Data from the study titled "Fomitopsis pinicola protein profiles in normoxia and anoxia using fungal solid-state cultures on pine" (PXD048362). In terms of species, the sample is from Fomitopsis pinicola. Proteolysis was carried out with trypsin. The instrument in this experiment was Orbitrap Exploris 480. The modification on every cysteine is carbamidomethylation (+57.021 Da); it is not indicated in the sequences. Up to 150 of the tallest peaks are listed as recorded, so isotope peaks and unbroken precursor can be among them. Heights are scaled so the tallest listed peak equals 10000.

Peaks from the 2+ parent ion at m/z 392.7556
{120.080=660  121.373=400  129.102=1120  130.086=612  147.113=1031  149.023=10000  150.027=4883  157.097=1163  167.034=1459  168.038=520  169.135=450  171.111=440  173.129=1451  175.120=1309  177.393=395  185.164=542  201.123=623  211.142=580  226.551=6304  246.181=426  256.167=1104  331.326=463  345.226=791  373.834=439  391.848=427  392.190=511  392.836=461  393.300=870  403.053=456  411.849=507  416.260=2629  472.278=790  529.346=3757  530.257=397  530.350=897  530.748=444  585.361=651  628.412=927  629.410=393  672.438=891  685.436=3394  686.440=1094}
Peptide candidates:
- VGVLAGLR - almost certain
Modifications: none; Formula: C35H65N11O9; Bonds covered: 6 of 7; Stretches of unproven order: G6-L7
Fragment assignments: y1 (175.12), y3 (345.23), y4 (416.26), y5 (529.35), y6 (628.41), y7 (685.44), b2 (157.10), b3 (256.17), a2 (129.10), y5 iso1 (530.35), y6 iso1 (629.41), y7 iso1 (686.44)